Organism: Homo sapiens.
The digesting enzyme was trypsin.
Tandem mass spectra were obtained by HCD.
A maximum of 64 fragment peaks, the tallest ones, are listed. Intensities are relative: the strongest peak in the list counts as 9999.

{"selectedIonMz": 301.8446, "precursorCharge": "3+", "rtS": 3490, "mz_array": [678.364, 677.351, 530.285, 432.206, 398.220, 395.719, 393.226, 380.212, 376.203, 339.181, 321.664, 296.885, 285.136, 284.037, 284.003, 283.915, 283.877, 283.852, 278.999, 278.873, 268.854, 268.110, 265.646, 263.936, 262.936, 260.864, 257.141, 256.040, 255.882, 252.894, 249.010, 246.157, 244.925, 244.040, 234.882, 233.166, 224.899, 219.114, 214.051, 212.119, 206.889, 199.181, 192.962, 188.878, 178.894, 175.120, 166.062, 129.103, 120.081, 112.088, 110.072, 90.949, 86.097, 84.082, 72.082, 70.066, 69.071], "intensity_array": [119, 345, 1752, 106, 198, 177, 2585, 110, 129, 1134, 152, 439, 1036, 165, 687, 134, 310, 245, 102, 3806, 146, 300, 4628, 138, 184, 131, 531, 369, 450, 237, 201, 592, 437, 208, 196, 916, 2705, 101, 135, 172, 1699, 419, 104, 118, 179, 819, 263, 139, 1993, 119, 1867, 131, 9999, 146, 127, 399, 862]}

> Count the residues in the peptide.
7 residues long.

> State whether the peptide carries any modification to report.
No modifications to list.

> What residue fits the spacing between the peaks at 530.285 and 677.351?
The gap is 147.066, which matches phenylalanine (F), residue mass 147.068.

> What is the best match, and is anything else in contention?
1. ILFHFAR: 99%

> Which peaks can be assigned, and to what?
86.097: immonium L/I
110.072: immonium H
112.088: immonium R-NH3
120.081: immonium F
175.120: y1
199.181: a2
219.114: internal-FA
246.157: y2
257.141: internal-FH-CO
265.646: y4 2+
285.136: internal-FH
339.181: y5 2+
376.203: y3-NH3
393.226: y3
395.719: y6 2+
398.220: internal-LFH
432.206: internal-FHF
530.285: y4
677.351: y5